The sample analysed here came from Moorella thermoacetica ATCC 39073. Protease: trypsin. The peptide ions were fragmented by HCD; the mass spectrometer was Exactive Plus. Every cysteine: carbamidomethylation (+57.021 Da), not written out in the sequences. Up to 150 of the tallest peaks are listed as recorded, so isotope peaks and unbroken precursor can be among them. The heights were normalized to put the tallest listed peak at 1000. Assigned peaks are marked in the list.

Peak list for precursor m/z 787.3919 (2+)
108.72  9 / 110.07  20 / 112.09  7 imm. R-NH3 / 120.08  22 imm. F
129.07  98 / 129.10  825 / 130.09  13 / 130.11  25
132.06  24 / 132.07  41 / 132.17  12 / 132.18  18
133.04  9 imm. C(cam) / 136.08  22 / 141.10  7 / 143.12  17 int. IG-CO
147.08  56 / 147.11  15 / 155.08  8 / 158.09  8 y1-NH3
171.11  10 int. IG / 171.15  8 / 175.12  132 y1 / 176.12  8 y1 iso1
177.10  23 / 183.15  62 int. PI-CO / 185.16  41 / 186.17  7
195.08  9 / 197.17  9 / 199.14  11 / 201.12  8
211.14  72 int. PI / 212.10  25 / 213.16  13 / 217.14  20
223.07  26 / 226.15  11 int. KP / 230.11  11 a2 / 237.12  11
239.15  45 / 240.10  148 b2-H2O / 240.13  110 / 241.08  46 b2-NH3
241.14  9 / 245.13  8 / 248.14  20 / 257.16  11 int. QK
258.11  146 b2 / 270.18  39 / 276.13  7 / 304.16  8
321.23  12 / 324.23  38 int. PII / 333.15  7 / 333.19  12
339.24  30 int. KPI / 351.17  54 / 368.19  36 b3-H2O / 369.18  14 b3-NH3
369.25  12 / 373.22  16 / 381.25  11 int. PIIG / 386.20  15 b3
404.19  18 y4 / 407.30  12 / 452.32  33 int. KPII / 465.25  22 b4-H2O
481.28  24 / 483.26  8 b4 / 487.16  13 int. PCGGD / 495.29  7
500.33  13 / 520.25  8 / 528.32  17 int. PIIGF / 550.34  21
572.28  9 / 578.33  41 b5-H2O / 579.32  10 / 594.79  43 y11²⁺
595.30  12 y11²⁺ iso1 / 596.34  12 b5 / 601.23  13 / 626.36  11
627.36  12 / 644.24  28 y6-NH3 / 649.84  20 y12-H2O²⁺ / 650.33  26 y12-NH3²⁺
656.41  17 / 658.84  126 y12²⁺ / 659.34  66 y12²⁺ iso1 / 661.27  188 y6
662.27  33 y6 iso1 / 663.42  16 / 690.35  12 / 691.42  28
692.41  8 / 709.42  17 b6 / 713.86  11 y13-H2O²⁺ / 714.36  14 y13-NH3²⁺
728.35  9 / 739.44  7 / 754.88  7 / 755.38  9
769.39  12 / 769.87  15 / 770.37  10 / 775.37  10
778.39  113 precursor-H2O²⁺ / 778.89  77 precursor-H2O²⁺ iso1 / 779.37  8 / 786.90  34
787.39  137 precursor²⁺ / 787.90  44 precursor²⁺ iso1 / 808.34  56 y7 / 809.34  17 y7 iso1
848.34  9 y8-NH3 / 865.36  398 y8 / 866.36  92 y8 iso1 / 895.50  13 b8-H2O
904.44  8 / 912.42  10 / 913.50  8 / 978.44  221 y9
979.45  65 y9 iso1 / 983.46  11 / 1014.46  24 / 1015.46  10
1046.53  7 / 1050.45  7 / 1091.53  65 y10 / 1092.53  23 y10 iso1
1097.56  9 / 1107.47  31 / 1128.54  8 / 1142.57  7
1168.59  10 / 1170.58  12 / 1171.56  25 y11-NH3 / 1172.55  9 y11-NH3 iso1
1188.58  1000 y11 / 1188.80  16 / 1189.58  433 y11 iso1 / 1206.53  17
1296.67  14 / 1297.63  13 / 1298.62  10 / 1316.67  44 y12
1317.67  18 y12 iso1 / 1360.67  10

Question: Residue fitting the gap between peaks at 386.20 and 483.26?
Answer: A residue mass of 97.05, that of proline (P), matches the observed gap of 97.06.

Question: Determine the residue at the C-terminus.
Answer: Arginine (R).

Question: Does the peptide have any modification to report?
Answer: Modifications to report: none.

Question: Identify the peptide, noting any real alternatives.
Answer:
1) EQKPIIGFPCGGDR (confidence 99%)

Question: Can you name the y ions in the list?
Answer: y1, y4, y6, y7, y8, y9, y10, y11 and y12.